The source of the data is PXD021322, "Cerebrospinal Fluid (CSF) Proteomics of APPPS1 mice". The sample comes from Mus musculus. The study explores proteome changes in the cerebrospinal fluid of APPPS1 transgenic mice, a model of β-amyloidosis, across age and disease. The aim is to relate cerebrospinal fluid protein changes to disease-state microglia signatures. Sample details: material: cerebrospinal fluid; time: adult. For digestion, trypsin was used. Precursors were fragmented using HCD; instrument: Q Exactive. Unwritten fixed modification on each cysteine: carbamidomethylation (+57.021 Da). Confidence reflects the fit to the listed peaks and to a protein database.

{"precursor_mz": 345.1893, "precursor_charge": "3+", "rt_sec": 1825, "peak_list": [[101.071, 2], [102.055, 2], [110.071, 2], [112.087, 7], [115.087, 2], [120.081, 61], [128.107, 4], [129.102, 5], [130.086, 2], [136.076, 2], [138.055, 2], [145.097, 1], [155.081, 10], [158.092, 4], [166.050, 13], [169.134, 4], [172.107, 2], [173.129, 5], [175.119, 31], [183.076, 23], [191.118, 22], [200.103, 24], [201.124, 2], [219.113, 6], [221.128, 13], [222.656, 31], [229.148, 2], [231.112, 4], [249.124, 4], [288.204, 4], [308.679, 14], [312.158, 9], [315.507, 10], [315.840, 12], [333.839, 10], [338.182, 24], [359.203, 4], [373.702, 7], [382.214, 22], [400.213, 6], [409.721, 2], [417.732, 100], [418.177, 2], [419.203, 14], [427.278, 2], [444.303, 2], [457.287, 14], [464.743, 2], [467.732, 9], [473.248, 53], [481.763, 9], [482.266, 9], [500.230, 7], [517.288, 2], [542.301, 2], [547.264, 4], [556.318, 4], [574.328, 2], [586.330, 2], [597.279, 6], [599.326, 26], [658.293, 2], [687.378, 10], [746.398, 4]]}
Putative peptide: AQAFGDRIR
Match probability: 0.99
Molecular formula: C44H72N16O13
Intensity explained: 67%
Protein match: Apolipoprotein E (Apoe, P08226)
Order taken from the database: G5-D6
Assignments: imm. Q at 101.071; imm. R-17 at 112.087; imm. F at 120.081; y1-17 at 158.092; a2 at 172.107; y1 at 175.119; b2-17 at 183.076; internal AF-28 at 191.118; b2 at 200.103; internal AF at 219.113; y3^2 at 222.656; y2 at 288.204; y5^2 at 308.679; y6-17^2 at 373.702; y6^2 at 382.214; y7^2 at 417.732; y3-17 at 427.278; y3 at 444.303; y8-17^2 at 473.248; y8^2 at 481.763; y8^2 iso1 at 482.266; y4-17 at 542.301; y5-17 at 599.326; y6-17 at 746.398